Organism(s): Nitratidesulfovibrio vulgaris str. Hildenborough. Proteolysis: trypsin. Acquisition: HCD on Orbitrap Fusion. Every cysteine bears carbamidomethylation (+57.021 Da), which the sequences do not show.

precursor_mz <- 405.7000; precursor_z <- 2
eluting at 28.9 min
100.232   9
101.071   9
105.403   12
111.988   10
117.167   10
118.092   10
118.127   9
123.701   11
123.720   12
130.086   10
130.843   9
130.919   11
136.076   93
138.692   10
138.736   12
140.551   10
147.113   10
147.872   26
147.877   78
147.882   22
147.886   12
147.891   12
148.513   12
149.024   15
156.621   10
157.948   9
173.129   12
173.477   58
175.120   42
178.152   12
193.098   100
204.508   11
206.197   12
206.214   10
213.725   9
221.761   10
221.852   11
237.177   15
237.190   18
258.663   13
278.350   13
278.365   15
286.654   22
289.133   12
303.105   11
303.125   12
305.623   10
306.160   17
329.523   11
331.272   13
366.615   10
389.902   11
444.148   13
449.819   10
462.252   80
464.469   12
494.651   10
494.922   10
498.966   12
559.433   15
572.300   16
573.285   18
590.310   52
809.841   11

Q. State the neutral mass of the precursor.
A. 809.385 Da, the result of (m/z minus 1.00728) times 2.

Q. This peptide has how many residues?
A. The peptide is 7 residues long.

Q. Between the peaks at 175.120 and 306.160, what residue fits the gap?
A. Gap 131.040: methionine (M), residue mass 131.040.

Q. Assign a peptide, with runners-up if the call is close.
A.
* GYQGVMR - good, 90%

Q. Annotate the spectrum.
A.
- a2, 193.098
- imm(Y), 136.076
- y4, 462.252
- y5, 590.310
- y1, 175.120
- y5-NH3, 573.285
- y2, 306.160
- y2-NH3, 289.133
- imm(Q), 101.071